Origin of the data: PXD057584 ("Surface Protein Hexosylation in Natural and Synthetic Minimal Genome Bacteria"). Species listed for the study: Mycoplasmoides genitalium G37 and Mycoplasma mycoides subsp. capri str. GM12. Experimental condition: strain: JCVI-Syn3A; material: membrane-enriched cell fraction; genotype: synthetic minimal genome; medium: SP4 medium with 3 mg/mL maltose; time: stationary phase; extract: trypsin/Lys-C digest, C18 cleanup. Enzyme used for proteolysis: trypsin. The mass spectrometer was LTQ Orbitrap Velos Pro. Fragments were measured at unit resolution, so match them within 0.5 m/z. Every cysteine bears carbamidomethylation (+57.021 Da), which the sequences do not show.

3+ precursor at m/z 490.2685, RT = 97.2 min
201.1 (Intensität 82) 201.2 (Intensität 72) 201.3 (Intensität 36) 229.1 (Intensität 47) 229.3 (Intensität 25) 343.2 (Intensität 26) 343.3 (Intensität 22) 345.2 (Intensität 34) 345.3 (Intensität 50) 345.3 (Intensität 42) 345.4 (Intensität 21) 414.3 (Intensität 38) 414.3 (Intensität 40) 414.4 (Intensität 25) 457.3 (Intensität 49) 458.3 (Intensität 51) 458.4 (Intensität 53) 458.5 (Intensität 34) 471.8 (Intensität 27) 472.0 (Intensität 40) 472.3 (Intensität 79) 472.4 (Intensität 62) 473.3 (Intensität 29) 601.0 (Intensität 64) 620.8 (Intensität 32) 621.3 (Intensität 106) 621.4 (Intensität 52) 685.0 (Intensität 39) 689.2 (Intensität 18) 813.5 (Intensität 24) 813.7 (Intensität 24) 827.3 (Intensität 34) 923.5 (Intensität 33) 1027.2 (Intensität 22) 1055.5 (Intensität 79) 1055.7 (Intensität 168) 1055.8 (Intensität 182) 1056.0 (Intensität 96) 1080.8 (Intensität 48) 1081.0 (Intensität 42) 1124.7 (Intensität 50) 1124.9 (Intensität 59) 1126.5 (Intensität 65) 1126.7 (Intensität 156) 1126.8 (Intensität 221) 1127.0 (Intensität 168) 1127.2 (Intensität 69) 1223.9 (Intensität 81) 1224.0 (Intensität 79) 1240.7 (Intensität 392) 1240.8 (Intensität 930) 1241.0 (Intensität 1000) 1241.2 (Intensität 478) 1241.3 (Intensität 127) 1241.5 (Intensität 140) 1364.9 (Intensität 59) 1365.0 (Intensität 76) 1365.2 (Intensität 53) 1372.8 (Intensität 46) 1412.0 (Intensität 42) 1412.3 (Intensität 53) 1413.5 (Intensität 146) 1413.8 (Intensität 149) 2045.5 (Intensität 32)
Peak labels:
m/z 1241.0: y11
m/z 1126.8: y10
m/z 1055.8: y9
m/z 201.1: a2
m/z 1223.9: y11-NH3
m/z 1124.9: b10
m/z 458.4: y4
m/z 345.3: y3
m/z 229.1: b2
m/z 414.3: b4
m/z 472.0: y8^2+
m/z 343.2: b3
m/z 813.7: y7
Rank 1: DLNALEHAFIIGR
Reliability: probable
PTMs: none
Elemental formula: C66H105N19O19
Theoretical neutral mass: 1467.7834 Da
Mass error: +0.2 ppm
Matched intensity: 28%
Cleavages seen: 7 of 12
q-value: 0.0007
Protein: HAD ATPase, P-type, IC family protein (TS59_0997, A0AAE2EIK0)
Precursor neutral mass: 1467.784 Da